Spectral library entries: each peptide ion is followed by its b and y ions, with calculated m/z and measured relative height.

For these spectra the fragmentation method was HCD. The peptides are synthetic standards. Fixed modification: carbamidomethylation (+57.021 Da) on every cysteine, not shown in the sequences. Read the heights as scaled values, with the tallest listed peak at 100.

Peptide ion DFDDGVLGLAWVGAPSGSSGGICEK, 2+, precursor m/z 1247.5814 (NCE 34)
147.113 | 9 = y1
263.103 | 12 = b2
378.130 | 11 = b3
436.186 | 23 = y3
549.270 | 7 = y4
550.178 | 17 = b5
606.292 | 9 = y5
649.246 | 7 = b6
663.313 | 18 = y6
750.345 | 19 = y7
819.352 | 7 = b8
837.377 | 7 = y8
894.399 | 8 = y9
981.431 | 8 = y10
1078.483 | 100 = y11
1149.521 | 14 = y12
1206.542 | 63 = y13
1288.621 | 9 = b12
1305.610 | 23 = y14
1491.690 | 11 = y15
1562.727 | 12 = y16

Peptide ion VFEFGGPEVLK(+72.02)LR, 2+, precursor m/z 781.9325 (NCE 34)
175.119 | 12 = y1
247.144 | 48 = b2
288.203 | 10 = y2
376.187 | 18 = b3
463.787 | 8 = y7^2+
488.319 | 14 = y3
492.298 | 1 = y8^2+
520.809 | 1 = y9^2+
523.255 | 1 = b4
580.277 | 1 = b5
594.343 | 1 = y10^2+
601.403 | 27 = y4
637.298 | 1 = b6
700.472 | 19 = y5
829.514 | 7 = y6
863.393 | 1 = b8
926.567 | 47 = y7
983.588 | 42 = y8
1040.610 | 100 = y9
1187.678 | 68 = y10
1316.721 | 36 = y11
1463.789 | 3 = y12

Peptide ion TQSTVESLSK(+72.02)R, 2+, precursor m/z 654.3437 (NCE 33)
175.119 | 9 = y1
230.114 | 39 = b2
317.146 | 7 = b3
375.235 | 3 = y2
418.193 | 1 = b4
462.267 | 12 = y3
517.262 | 1 = b5
575.351 | 6 = y4
646.304 | 1 = b6
662.383 | 29 = y5
791.426 | 50 = y6
846.420 | 1 = b8
890.494 | 27 = y7
991.542 | 25 = y8
1078.574 | 100 = y9
1206.632 | 1 = y10